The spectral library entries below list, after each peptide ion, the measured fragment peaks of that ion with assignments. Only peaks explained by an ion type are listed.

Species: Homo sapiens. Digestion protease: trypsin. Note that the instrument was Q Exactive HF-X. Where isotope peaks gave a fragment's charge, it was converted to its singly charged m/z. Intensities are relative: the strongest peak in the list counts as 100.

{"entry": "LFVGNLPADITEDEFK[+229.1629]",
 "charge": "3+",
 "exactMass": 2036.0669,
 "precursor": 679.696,
 "Mz": [102.055, 120.081, 230.171, 233.166, 261.161, 271.141, 284.125, 285.157, 346.126, 376.277, 384.228, 397.209, 514.268, 523.346, 531.294, 627.352, 634.379, 644.379, 652.390, 767.417, 896.460],
 "int": [26, 63, 72, 25, 27, 12, 55, 9, 10, 100, 9, 13, 7, 56, 7, 5, 8, 10, 22, 23, 9],
 "annotation": ["imm E", "imm F", "tag ion", "a2", "b2", "VGN internal", "PAD internal", "GNL internal", "TED internal", "y1", "VGNL internal", "LPAD internal", "b5-NH3", "y2", "b5", "b6-NH3", "y3-H2O", "b6", "y3", "y4", "y5"]}
Confidence: 99%

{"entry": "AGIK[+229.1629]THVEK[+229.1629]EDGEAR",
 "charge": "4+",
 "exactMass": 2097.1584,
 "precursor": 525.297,
 "Mz": [102.055, 110.072, 112.087, 158.093, 175.120, 211.120, 221.104, 229.130, 230.171, 239.115, 246.157, 432.221, 441.304, 459.315, 469.299, 487.309, 528.373, 547.249, 571.414, 599.410, 676.292, 682.446, 700.458, 731.380, 809.522, 837.517, 1016.517, 1033.551, 1144.582, 1162.594, 1261.662, 1398.722, 1666.957, 1723.979],
 "int": [6, 60, 6, 12, 34, 5, 9, 7, 91, 8, 63, 51, 9, 7, 5, 9, 14, 9, 6, 20, 7, 7, 10, 8, 56, 22, 7, 19, 9, 59, 100, 47, 5, 5],
 "annotation": ["imm E", "imm H", "imm R-NH3", "y1-NH3", "y1", "TH-CO internal", "TH-H2O internal", "y2-NH3", "tag ion", "TH internal", "y2", "y4", "K[+229.1629]T-H2O internal", "K[+229.1629]T internal", "EK[+229.1629]-H2O internal", "EK[+229.1629] internal", "GIK[+229.1629] internal", "y5", "a4", "b4", "y6", "b5-H2O", "b5", "EK[+229.1629]ED internal", "a6", "b6", "y7-NH3", "y7", "y8-H2O", "y8", "y9", "y10", "b11", "b12"]}
Confidence: 99%

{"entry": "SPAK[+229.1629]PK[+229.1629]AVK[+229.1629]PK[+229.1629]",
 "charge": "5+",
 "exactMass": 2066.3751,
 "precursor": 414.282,
 "Mz": [157.098, 185.093, 230.171, 238.119, 256.130, 376.277, 455.319, 473.330, 526.357, 613.389, 830.588, 982.684, 1000.695, 1357.953, 1455.006, 1812.266, 1883.302, 1980.354],
 "int": [13, 13, 100, 3, 6, 6, 3, 10, 18, 6, 3, 8, 7, 5, 95, 7, 12, 3],
 "annotation": ["a2", "b2", "tag ion", "b3-H2O", "b3", "y1", "y2-H2O", "y2", "PAK[+229.1629] internal", "b4", "y3", "PK[+229.1629]AVK[+229.1629] internal", "y5", "y6", "y7", "y8", "y9", "y10"]}
Confidence: 99%